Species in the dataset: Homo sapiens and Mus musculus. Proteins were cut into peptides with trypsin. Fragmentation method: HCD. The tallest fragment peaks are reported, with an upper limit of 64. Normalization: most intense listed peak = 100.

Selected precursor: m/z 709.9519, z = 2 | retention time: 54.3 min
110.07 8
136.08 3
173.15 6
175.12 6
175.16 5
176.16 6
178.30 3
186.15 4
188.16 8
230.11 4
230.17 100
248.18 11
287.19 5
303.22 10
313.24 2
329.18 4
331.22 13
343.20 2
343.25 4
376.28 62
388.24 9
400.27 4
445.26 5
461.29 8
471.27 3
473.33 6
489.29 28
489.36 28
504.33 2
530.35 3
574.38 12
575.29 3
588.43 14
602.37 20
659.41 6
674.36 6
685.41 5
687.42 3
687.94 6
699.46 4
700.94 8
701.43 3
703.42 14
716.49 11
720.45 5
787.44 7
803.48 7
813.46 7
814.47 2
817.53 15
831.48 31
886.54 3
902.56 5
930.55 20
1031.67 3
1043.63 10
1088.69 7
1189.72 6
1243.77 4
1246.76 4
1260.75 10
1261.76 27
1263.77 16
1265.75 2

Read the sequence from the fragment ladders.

The precursor is at m/z 709.9519, its charge is 2+, and its neutral mass is 1417.889 Da.

In the y series, reading runs from the C-terminus and begins at water plus a proton (19.018):
y1 376.28: +357.26 = K(+229.16)
y2 489.36: +113.08 = L/I
y3 588.43: +99.07 = V
y4 716.49: +128.06 = Q
y5 817.53: +101.04 = T
y7 1031.67: +214.14 = perhaps L/I + T (order unknown)
y8 1088.69: +57.02 = G
Last y ion to MH+: 330.21 = T with the terminal +229.16

In the b series, reading runs from the N-terminus and begins at a proton (1.007):
b1 331.22: +330.21 = T with the terminal +229.16
b2 388.24: +57.02 = G
b3 489.29: +101.05 = T
b4 602.37: +113.08 = L/I
b5 703.42: +101.05 = T
b6 831.48: +128.06 = Q
b7 930.55: +99.07 = V
b8 1043.63: +113.08 = L/I
Remaining mass between the last b ion and MH+ - H2O: 357.26 = K(+229.16)

For the matched peptide, [+229.1629]-TGTITQVIK[+229.1629], the calculated mass is 1417.891 Da. The mass differences alone cannot distinguish L from I.

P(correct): 99%
Ion assignments:
m/z 230.17: intact tag
m/z 376.28: y1
m/z 831.48: b6
m/z 489.29: b3
m/z 489.36: y2
m/z 602.37: b4
m/z 930.55: b7
m/z 817.53: y5
m/z 703.42: b5
m/z 588.43: y3
m/z 331.22: b1
m/z 574.38: a4
m/z 716.49: y4
m/z 303.22: a1
m/z 1043.63: b8
m/z 388.24: b2
m/z 461.29: a3
m/z 700.94: prec-H2O(2+)
m/z 813.46: b6-H2O
m/z 803.48: a6
m/z 1088.69: y8
m/z 685.41: b5-H2O
m/z 230.11: int. TQ
m/z 699.46: y4-NH3
m/z 329.18: int. TQV
m/z 471.27: b3-H2O
m/z 1031.67: y7